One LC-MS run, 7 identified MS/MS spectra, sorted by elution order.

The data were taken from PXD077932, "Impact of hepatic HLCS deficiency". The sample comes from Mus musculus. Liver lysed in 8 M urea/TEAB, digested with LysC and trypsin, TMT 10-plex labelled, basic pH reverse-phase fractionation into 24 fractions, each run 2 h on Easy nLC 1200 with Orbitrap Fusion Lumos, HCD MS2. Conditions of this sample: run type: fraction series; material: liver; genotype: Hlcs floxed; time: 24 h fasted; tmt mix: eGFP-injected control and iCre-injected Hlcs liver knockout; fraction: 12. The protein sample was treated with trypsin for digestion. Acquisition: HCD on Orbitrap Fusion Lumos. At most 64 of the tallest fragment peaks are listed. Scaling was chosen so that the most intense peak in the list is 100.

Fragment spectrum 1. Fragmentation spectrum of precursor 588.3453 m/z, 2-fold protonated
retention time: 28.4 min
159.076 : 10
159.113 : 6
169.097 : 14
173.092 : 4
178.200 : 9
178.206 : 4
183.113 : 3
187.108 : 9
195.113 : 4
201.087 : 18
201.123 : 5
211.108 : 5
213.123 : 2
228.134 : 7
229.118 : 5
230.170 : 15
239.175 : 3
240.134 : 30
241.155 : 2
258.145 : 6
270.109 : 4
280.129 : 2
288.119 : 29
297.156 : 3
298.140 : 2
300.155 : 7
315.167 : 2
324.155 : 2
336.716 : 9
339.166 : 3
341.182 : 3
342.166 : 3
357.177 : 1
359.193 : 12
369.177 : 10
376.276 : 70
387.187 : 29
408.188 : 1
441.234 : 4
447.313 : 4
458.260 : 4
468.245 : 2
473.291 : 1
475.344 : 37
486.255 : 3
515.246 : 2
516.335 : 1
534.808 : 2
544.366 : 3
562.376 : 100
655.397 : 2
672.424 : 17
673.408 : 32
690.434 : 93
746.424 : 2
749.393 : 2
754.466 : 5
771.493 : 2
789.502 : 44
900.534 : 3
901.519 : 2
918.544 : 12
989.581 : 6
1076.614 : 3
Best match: VSAEVQSVK[+229.1629] (prob. 0.99)
Organism: Mus musculus | Stretches of unproven order: none
Ion assignments:
ion	m/z
internal-SA	159.076
a2	159.113
b2-18	169.097
internal-AE-28	173.092
b2	187.108
internal-AE	201.087
internal-EV-28	201.123
internal-EV-18	211.108
internal-VQ	228.134
internal-EV	229.118
tag ion	230.170
b3-18	240.134
b3	258.145
internal-SAE-18	270.109
internal-SAE	288.119
internal-VQS-18	297.156
internal-AEV	300.155
internal-VQS	315.167
y4-18^2+	336.716
internal-EVQ-18	339.166
internal-EVQ	357.177
a4	359.193
b4-18	369.177
y1	376.276
b4	387.187
a5	458.260
b5-18	468.245
y2	475.344
b5	486.255
y3-18	544.366
y3	562.376
y4-18	672.424
y4-17	673.408
y4	690.434
y5-18	771.493
y5	789.502
y6-18	900.534
y6-17	901.519
y6	918.544
y7	989.581
y8	1076.614

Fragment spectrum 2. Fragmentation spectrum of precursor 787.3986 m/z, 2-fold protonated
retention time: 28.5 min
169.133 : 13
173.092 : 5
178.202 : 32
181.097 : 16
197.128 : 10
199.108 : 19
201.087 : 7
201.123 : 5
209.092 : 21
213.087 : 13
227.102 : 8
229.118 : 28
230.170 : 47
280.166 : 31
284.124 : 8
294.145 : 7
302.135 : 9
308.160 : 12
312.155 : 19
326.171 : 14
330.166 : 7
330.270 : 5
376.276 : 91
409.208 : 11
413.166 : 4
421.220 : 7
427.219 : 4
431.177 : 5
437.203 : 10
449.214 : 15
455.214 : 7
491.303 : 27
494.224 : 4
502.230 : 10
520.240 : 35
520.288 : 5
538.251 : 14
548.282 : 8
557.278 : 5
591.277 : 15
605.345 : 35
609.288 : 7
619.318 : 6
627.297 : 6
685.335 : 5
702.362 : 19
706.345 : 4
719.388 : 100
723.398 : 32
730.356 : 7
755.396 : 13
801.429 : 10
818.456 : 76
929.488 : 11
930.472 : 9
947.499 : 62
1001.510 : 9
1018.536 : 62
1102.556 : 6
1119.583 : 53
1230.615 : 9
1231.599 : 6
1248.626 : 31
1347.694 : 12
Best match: EPVETAEVNNDK[+229.1629] (prob. 0.99)
Organism: Mus musculus | Stretches of unproven order: E1-P2
Ion assignments:
ion	m/z
internal-PV-28	169.133
internal-TA	173.092
internal-PV	197.128
a2	199.108
internal-AE	201.087
internal-VE-28	201.123
b2-18	209.092
b2	227.102
internal-VE	229.118
tag ion	230.170
internal-ETA-18	284.124
internal-ETA	302.135
b3-18	308.160
internal-VET-18	312.155
b3	326.171
internal-VET	330.166
y1	376.276
a4	427.219
internal-ETAE	431.177
b4-18	437.203
b4	455.214
y2	491.303
b5-18	538.251
y3	605.345
b6-18	609.288
b6	627.297
y4-17	702.362
y4	719.388
y5-17	801.429
y5	818.456
y6-18	929.488
y6-17	930.472
y6	947.499
y7-17	1001.510
y7	1018.536
y8-17	1102.556
y8	1119.583
y9-18	1230.615
y9-17	1231.599
y9	1248.626
y10	1347.694

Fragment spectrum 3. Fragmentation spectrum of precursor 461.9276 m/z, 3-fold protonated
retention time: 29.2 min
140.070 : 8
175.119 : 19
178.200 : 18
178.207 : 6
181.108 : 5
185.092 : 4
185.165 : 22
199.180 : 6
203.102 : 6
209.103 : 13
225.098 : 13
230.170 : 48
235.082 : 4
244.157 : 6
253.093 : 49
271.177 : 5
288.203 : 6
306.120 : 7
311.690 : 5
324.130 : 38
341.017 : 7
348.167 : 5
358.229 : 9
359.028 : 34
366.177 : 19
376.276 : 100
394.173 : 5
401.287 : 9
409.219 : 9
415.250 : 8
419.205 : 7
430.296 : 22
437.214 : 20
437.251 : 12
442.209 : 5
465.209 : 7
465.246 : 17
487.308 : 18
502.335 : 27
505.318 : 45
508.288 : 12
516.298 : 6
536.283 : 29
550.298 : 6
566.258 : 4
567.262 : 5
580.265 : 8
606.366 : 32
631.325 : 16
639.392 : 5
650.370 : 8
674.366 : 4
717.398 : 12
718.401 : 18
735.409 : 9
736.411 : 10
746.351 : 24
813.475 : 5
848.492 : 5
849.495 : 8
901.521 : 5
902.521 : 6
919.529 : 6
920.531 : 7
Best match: VIDHAIETEK[+229.1629] (prob. 0.99)
Organism: Mus musculus | Stretches of unproven order: V1-H4
Ion assignments:
ion	m/z
a2	185.165
tag ion	230.170
y2-18^2+	244.157
internal-DHA	324.130
internal-IDH	366.177
y1	376.276
internal-IDHA	437.214
a4	437.251
b4	465.246
y2-18	487.308
y2	505.318
a5	508.288
b5	536.283
y3	606.366
y4-18	717.398
y4	735.409
y5	848.492
y6-18	901.521
y6	919.529
y6 isotope	920.531

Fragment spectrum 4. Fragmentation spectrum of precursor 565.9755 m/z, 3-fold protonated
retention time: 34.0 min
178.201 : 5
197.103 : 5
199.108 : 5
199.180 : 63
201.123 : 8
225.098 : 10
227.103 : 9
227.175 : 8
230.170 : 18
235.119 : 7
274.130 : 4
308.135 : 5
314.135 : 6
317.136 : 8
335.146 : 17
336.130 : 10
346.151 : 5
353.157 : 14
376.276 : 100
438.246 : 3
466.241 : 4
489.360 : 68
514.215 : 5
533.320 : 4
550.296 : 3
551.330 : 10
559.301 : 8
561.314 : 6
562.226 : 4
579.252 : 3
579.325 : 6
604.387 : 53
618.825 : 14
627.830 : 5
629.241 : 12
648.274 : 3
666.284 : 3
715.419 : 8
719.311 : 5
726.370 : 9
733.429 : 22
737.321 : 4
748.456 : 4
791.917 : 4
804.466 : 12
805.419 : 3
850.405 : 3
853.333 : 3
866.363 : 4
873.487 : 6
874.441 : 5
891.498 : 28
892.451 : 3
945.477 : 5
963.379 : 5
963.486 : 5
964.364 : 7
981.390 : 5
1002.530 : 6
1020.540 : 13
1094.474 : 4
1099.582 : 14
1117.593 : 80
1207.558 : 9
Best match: LIQSHPESAEDLK[+229.1629] (prob. 0.99)
Organism: Mus musculus | Stretches of unproven order: Q3-S4
Ion assignments:
ion	m/z
internal-SH-28	197.103
internal-PE-28	199.108
a2	199.180
internal-SH	225.098
internal-PE	227.103
b2	227.175
tag ion	230.170
internal-HP	235.119
internal-PES	314.135
internal-QSH-18	335.146
internal-QSH	353.157
y1	376.276
internal-IQSH	466.241
y2	489.360
internal-PESAE	514.215
y8-18^2+	550.296
a5	551.330
y8^2+	559.301
b5-18	561.314
b5	579.325
y3	604.387
y9-18^2+	618.825
y9^2+	627.830
internal-PESAED	629.241
y4-18	715.419
y11-18^2+	726.370
y4	733.429
y12^2+	791.917
y5	804.466
b7	805.419
y6-18	873.487
b8-18	874.441
y6	891.498
b8	892.451
b9-18	945.477
b9	963.486
y7-18	1002.530
y7	1020.540
y8-18	1099.582
y8	1117.593
b11	1207.558

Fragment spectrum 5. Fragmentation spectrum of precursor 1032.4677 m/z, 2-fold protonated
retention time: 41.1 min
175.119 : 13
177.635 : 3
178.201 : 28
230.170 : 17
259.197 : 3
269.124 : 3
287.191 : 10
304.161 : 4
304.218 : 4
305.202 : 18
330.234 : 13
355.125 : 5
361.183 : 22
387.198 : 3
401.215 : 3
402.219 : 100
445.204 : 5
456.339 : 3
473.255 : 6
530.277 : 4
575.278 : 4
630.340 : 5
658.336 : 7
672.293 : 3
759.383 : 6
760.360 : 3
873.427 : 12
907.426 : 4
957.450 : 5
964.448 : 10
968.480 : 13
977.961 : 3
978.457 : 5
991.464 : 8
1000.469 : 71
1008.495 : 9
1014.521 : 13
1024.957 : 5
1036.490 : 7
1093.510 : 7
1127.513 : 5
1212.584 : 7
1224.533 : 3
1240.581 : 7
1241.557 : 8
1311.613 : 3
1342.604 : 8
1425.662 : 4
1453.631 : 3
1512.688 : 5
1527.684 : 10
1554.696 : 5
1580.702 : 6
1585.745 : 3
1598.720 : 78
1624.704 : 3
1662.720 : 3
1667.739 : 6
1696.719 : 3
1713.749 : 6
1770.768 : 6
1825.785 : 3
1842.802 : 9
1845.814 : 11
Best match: [+229.1629]-GN[+0.9840]AGQTNYGFANSTM[+15.9949]ER (prob. 0.99)
Organism: Mus musculus | Stretches of unproven order: T14-M15
Ion assignments:
ion	m/z
y1	175.119
tag ion	230.170
a1	259.197
b1	287.191
y2	304.161
y3-64	387.198
b2	402.219
b3	473.255
b4	530.277
y5-64	575.278
a5	630.340
b5	658.336
b6	759.383
y7-64	760.360
b7	873.427
y8-64	907.426
y9-64	964.448
parent-64^2+	1000.469
a8	1008.495
b8	1036.490
b9	1093.510
y10-64	1127.513
a10	1212.584
b10	1240.581
y11-64	1241.557
b11	1311.613
y12-64	1342.604
b12	1425.662
b13	1512.688
y14-64	1527.684
y15-64	1598.720
y15	1662.720
y16-64	1713.749

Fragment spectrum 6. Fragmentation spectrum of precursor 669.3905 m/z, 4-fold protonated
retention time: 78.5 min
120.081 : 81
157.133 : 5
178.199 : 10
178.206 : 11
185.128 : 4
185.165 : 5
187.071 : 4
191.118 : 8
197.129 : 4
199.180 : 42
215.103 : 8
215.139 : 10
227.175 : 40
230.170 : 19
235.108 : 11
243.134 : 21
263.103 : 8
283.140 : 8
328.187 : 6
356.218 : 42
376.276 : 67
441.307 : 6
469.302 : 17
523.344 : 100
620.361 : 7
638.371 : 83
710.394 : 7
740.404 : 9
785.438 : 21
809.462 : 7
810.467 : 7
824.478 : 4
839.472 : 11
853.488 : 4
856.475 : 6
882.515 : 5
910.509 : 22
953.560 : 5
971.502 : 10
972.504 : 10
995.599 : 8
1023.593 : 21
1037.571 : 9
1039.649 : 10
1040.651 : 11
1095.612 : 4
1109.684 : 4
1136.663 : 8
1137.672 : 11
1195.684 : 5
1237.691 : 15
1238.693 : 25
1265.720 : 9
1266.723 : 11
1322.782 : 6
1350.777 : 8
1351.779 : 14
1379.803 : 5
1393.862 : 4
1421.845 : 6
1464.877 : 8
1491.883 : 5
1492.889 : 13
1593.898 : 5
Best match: ILELLTVTRPNAVALVDAFDFK[+229.1629] (prob. 0.99)
Stretches of unproven order: L5-R9, P10-A14, L15-V16
Ion assignments:
ion	m/z
imm. F	120.081
internal-AL-28	157.133
internal-AL	185.128
internal-DA	187.071
internal-LT-18	197.129
a2	199.180
internal-VD	215.103
internal-LT	215.139
b2	227.175
tag ion	230.170
internal-FD-28	235.108
internal-LE	243.134
internal-FD	263.103
internal-PNA	283.140
internal-LVD	328.187
b3	356.218
y1	376.276
a4	441.307
b4	469.302
y2	523.344
y3-18	620.361
y3	638.371
y4	785.438
y5	856.475
y6	971.502
y6 isotope	972.504
b9	1039.649
b9 isotope	1040.651
b14	1491.883

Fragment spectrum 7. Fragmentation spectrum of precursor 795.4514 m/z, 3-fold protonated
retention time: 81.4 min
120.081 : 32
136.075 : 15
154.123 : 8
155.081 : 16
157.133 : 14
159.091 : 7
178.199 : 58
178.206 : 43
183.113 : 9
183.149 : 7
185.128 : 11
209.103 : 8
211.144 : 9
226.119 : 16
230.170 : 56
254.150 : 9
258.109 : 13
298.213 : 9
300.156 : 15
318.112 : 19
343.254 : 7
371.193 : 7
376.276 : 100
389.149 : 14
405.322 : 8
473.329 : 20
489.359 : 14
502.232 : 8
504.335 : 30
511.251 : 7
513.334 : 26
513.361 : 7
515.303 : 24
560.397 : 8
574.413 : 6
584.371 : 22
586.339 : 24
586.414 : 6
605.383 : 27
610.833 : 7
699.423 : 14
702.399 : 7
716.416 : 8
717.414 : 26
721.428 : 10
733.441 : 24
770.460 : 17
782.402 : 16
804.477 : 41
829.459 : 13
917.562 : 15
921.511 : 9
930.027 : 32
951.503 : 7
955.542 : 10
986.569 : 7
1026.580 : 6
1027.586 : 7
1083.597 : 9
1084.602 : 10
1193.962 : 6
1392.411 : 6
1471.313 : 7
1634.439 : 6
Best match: MADAIILAIAGGQELLAQTQK[+229.1629] (prob. 0.90)
Organism: Mus musculus | Stretches of unproven order: M1-D3, I6-L15
Ion assignments:
ion	m/z
tag ion	230.170
internal-ADA	258.109
internal-AII	298.213
internal-DAI	300.156
b3	318.112
internal-QEL	371.193
y1	376.276
b4	389.149
b5	502.232
y2	504.335
y3	605.383
y4-17	716.416
y4	733.441
y5	804.477
y6	917.562